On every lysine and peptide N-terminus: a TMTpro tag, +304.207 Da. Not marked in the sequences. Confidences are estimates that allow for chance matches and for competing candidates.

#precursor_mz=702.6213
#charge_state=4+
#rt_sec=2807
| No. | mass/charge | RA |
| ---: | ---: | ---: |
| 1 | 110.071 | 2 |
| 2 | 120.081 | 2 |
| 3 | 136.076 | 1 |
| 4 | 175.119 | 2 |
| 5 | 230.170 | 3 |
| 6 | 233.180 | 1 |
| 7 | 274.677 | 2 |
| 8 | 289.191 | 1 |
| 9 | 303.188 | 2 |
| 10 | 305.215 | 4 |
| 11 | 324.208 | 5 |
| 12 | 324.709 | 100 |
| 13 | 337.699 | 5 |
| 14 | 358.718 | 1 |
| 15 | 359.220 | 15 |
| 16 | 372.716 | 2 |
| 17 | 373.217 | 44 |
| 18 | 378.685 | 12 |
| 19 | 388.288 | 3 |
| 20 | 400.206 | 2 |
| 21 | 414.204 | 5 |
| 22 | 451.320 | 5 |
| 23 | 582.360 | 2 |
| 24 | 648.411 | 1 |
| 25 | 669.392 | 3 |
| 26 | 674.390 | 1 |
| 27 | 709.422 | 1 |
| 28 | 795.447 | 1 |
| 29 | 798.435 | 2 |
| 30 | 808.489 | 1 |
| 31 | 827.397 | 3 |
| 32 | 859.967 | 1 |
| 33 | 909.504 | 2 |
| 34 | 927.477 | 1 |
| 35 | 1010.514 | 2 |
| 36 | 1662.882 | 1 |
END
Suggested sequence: SRGC(triox)AVVEFKM(ox)EESMK (confidence 0.90)
Modifications: trioxidation on C4 and oxidation on M11
Error: +2.7 ppm
Share of listed intensity explained: 18%
Cleavages seen: 9 of 15
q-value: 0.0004
From protein: Heterogeneous nuclear ribonucleoprotein M (HNRNPM, P52272)
Fragment matches: immonium F at 120.081; b2^2+ at 274.677; b3^2+ at 303.188; tag ion at 305.215; b4^2+ at 378.685; b5^2+ at 414.204; y1 at 451.320; y2 at 582.360; y3 at 669.392; y4 at 798.435; b5 at 827.397; y5 at 927.477; y6-64 at 1010.514

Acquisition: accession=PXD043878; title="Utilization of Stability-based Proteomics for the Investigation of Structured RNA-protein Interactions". Organism: Homo sapiens. Sample details: strain: LNCaP; material: nuclear lysate. The digesting enzyme was trypsin. Fragmentation: HCD; instrument: Orbitrap Exploris 480.